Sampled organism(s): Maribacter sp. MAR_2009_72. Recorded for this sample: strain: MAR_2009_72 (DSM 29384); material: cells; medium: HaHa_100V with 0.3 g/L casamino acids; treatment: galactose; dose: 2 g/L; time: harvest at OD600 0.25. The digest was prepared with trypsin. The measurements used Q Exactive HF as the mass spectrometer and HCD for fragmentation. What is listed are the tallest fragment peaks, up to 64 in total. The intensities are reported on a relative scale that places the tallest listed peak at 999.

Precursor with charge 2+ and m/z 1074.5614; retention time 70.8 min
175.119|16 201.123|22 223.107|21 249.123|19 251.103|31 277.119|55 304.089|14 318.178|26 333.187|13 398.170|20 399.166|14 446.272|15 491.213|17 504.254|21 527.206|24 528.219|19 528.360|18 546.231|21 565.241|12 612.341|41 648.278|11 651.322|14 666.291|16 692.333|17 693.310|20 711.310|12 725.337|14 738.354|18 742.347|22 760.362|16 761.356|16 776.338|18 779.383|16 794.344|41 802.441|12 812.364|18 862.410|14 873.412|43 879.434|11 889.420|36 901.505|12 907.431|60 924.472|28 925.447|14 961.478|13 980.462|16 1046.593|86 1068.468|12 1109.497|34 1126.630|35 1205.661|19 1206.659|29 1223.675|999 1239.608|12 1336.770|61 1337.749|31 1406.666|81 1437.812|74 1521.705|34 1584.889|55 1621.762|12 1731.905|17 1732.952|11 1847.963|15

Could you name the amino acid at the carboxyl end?
R, arginine.

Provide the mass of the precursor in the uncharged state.
Result 2147.108 Da; calc: (m/z − 1.00728) × 2.

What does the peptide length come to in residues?
21 residues long.

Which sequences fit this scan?
1. GASGGSFFTIPPQVQVEIASR | 99%

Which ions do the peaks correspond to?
{"175.119": "y1", "249.123": "int. FT", "333.187": "y3", "399.166": "b6-H2O", "446.272": "y4", "546.231": "b7-H2O", "612.341": "y11++", "693.310": "b8-H2O", "711.310": "b8", "794.344": "b9-H2O", "802.441": "y7", "812.364": "b9", "901.505": "y8", "907.431": "b10-H2O", "925.447": "b10", "1126.630": "y10", "1205.661": "y11-H2O", "1206.659": "y11-NH3", "1223.675": "y11", "1336.770": "y12", "1437.812": "y13", "1584.889": "y14"}

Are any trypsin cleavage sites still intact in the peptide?
None present.

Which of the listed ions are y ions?
y1, y3, y4, y7, y8, y10, y11, y12, y13 and y14.